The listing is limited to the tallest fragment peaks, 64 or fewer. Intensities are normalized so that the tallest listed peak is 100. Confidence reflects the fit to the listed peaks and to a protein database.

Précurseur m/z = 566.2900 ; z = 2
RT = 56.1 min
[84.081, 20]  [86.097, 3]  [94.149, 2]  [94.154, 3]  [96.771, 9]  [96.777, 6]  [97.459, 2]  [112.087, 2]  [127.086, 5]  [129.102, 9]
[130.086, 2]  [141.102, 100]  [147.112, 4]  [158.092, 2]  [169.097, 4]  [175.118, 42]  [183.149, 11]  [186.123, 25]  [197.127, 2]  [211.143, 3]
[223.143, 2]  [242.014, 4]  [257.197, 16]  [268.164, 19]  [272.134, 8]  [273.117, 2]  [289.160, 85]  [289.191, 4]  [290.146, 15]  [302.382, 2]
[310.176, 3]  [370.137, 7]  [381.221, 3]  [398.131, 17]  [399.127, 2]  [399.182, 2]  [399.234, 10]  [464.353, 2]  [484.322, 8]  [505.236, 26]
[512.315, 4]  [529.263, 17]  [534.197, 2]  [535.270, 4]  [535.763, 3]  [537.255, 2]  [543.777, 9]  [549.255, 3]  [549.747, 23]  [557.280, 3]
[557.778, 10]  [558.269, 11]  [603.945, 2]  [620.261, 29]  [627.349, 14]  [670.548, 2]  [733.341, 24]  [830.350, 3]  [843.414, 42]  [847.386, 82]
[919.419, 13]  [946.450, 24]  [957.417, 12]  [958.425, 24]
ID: [Carbamidomethyl]-KVNIDTDNR, probability 45%; or K[Carbamidomethyl]VNIDTDNR, probability 45%
Positional isomers that this scan does not fully resolve.
Measured neutral mass: 1130.565 Da
Marked peaks (top candidate): y2+ 289.160, y7+ 847.386, b7+ 843.414, y1+ 175.118, y5+ 620.261, y4+ 505.236, b1+ 186.123, y6+ 733.341, y8+ 946.450, K-NH3 immonium 84.081, b2-NH3+ 268.164, a2+ 257.197, b5+ 627.349, b3+ 399.234, precursor-NH3++ 557.778, y2-NH3+ 272.134, a4+ 484.322, b4+ 512.315, L/I immonium 86.097, b3-H2O+ 381.221, precursor-H2O++ 557.280, y7-NH3+ 830.350, y1-NH3+ 158.092, R-NH3 immonium 112.087

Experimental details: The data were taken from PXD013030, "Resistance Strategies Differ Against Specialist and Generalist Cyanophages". Experimental condition: organism: Synechococcus; treatment: cyanophage infection. Digestion was done with trypsin. Peptides were fragmented with HCD and the spectra were recorded on Q Exactive.